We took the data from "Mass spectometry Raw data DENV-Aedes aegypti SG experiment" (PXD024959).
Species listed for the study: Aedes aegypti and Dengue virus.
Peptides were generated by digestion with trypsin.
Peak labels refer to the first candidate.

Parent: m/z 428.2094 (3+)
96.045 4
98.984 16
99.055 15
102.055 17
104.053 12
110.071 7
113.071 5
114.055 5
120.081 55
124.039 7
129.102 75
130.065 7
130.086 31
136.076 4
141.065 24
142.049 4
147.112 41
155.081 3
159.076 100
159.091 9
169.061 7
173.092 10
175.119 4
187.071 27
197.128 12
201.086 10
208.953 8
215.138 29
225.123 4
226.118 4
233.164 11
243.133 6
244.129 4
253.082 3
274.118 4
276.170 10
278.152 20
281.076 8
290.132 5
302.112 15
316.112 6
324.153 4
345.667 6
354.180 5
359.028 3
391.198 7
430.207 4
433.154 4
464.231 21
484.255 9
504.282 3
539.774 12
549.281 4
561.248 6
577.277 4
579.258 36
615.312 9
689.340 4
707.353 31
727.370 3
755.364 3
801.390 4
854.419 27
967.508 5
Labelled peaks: y1 147.112, y2 278.152, y3 464.231, y4 579.258, y4^2 290.132, y5 707.353, y5^2 354.180, y6 854.419, y7 967.508, y7^2 484.255, b2 187.071, b3 316.112, y1-H2O 129.102, y1-NH3 130.086, y4-H2O 561.248, y5-H2O 689.340, y5-NH3^2 345.667, y8-H2O^2 539.774, b2-H2O 169.061, a2 159.076, int. AE-CO 173.092, int. AE 201.086, int. EL-CO 215.138, int. EL-H2O 225.123, int. EL 243.133, int. KD 244.129, int. DW-CO 274.118, int. FK 276.170, int. DW 302.112, int. FKD 391.198, int. KDW 430.207, int. DWM 433.154, int. LFKD 504.282, int. FKDW 577.277, immonium E 102.055, immonium M 104.053, immonium F 120.081, immonium W 159.091
Putative peptide: DAELFKDWMK
Est. probability: 0.99
Other candidates: -
Modifications: none
Molecular formula: C59H87N13O17S
Bond coverage: 8 of 9
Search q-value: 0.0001
Measured neutral mass: 1281.606 Da